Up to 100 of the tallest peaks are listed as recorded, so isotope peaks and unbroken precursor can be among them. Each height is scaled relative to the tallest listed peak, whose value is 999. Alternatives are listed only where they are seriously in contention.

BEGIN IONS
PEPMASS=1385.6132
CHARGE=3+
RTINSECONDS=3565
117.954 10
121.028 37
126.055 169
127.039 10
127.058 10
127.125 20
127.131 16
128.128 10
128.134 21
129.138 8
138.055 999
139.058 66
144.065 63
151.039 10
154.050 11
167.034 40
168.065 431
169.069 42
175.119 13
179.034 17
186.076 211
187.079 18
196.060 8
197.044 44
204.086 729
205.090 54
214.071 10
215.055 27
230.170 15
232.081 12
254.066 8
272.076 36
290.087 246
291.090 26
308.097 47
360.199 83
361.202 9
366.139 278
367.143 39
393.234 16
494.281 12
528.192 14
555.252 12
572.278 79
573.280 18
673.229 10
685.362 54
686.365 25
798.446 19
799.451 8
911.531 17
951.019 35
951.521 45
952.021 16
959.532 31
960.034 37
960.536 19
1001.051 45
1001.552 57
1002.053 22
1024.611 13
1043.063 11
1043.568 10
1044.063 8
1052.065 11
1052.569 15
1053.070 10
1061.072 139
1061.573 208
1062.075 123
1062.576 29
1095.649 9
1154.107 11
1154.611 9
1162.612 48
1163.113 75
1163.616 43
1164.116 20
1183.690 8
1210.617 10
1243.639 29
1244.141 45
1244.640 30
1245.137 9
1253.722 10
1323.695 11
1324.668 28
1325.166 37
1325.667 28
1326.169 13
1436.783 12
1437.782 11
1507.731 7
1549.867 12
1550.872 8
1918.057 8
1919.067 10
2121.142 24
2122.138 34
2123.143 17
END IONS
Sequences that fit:
1. (tmt)-YTGN(HexNAc4Hex5NeuGc2)ASALLILPDQGR 90%
Modified residues: a TMT 6/10/11-plex tag on the N-terminus and an N-glycan of composition HexNAc4Hex5NeuGc2 on N4
Elemental formula: C166[13C]4H277N28[15N]O89
Theoretical neutral mass: 4153.8145 Da
Intensity explained: 84%
Bonds covered: 9 of 15
Protein match: Serine protease inhibitor A3K (Serpina3k, P07759)
Protein positions: 267-282
Measured neutral mass: 4153.818 Da
Residues the ladder does not order: G3-A7, P12-D13, Q14-G15
Fragment matches: tag reporter = 127.125; tag reporter = 127.131; tag reporter = 128.128; tag reporter = 128.134; tag reporter = 129.138; HexNAc fragment oxonium = 138.055; HexNAc fragment oxonium+i = 139.058; HexNAc fragment oxonium = 144.065; HexNAc-2H2O oxonium = 168.065; HexNAc-2H2O oxonium+i = 169.069; y1 = 175.119; HexNAc-H2O oxonium = 186.076; HexNAc-H2O oxonium+i = 187.079; HexNAc oxonium = 204.086; HexNAc oxonium+i = 205.090; cleaved tag = 230.170; NeuGc-H2O oxonium = 290.087; NeuGc-H2O oxonium+i = 291.090; NeuGc oxonium = 308.097; y3 = 360.199; y3+i = 361.202; HexHexNAc oxonium = 366.139; HexHexNAc oxonium+i = 367.143; b1 = 393.234; b2 = 494.281; Hex2HexNAc oxonium = 528.192; y5-17 = 555.252; y5 = 572.278; y5+i = 573.280; y6 = 685.362; y6+i = 686.365; y7 = 798.446; y7+i = 799.451; y8 = 911.531; Y0^2 = 959.532; Y0^2+i = 960.034; Y0^2+2i = 960.536; y9 = 1024.611; Y1^2 = 1061.072; Y1^2+i = 1061.573; Y1^2+2i = 1062.075; Y1^2+3i = 1062.576; Y2^2 = 1162.612; Y2^2+i = 1163.113; Y2^2+2i = 1163.616; Y2^2+3i = 1164.116; Y3^2 = 1243.639; Y3^2+i = 1244.141; Y3^2+2i = 1244.640; Y3^2+3i = 1245.137; Y4^2 = 1324.668; Y4^2+i = 1325.166; Y4^2+2i = 1325.667; Y4^2+3i = 1326.169; Y1 = 2121.142; Y1+i = 2122.138; Y1+2i = 2123.143

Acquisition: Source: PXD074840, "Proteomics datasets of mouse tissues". Source organism: Mus musculus. Experimental condition: strain: C57BL/6N; sex: male and female mixed in TMT set. Peptides were generated by digestion with trypsin. Instrument: Orbitrap Exploris 240 (fragmentation by HCD).